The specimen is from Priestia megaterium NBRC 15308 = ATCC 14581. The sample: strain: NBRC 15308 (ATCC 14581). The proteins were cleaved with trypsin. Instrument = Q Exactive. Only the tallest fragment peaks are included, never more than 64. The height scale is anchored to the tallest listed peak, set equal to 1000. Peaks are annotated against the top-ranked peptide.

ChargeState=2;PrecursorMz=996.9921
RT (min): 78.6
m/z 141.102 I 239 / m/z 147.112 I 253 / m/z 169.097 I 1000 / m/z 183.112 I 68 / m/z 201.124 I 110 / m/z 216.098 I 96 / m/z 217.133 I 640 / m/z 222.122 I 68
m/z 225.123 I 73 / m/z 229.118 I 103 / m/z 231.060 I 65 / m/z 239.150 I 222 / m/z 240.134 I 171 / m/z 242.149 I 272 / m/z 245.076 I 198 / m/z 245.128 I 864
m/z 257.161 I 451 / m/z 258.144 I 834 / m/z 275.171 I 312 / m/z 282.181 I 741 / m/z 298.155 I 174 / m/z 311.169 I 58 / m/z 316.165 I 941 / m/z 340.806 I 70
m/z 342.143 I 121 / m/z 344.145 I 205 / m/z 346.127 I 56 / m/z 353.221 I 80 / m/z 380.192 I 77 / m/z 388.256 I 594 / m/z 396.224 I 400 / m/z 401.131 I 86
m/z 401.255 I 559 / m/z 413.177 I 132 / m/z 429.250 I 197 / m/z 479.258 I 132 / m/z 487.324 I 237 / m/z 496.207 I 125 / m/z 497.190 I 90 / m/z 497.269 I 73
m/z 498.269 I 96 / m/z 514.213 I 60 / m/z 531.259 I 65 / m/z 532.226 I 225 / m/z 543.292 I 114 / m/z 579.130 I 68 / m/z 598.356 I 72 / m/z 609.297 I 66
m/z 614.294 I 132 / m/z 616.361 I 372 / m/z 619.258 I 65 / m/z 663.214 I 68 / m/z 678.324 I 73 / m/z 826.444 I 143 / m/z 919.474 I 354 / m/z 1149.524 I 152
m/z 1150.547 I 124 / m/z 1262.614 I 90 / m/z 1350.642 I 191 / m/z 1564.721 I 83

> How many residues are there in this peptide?
18 residues in total.

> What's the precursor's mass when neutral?
With 1.00728 as the proton mass, (m/z − 1.00728) × 2 = 1991.970 Da.

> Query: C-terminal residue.
K = lysine.

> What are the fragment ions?
- 141.102: int. PA-CO
- 147.112: y1+
- 169.097: int. PA
- 183.112: int. SI-H2O
- 201.124: int. SI
- 216.098: int. NT
- 217.133: a2+
- 229.118: int. ID
- 231.060: int. DD
- 242.149: int. IQ
- 245.076: int. DE
- 245.128: b2+
- 257.161: y2-H2O+
- 258.144: y2-NH3+
- 275.171: y2+
- 282.181: int. PAL
- 298.155: b3-H2O+
- 316.165: b3+
- 344.145: int. IDD
- 346.127: int. TDE
- 388.256: y3+
- 396.224: int. PALN
- 401.255: a4+
- 429.250: b4+
- 487.324: y4+
- 497.269: int. PALNT
- 543.292: b5+
- 598.356: y5-H2O+
- 616.361: y5+
- 826.444: b8-H2O+
- 919.474: y8+
- 1149.524: y10+
- 1564.721: y14+

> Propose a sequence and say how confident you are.
FPALNTSIDDSTDEVIQK - 0.99